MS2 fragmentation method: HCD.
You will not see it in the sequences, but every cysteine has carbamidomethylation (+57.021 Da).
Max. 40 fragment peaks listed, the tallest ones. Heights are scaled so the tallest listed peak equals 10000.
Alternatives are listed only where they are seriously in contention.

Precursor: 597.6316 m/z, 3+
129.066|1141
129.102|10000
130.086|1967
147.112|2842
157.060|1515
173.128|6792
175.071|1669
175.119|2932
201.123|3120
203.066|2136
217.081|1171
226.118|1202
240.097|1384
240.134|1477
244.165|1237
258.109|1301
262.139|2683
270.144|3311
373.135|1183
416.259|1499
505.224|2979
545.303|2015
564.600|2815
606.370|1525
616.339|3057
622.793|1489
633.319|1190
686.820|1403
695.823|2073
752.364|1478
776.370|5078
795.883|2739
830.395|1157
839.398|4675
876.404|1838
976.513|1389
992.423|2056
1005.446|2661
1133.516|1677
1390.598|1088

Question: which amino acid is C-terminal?
Lysine, symbol K.

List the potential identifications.
ISSIEQKEENKGGEDK
Posterior probability: 99%
Runners-up: none close

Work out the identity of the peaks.
y1+ at 147.112, y2+ at 262.139, y5+ at 505.224, y6+ at 633.319, y8+ at 876.404, y9+ at 1005.446, y12++ at 695.823, y13++ at 752.364, y14++ at 795.883, y15++ at 839.398, b2+ at 201.123, y1-H2O+ at 129.102, y1-NH3+ at 130.086, y11-NH3++ at 622.793, y12-H2O++ at 686.820, y15-H2O++ at 830.395, b3-H2O+ at 270.144, a2+ at 173.128, int. SS-H2O at 157.060, int. SS at 175.071, int. EQ-H2O at 240.097, int. EQ at 258.109, int. EEN at 373.135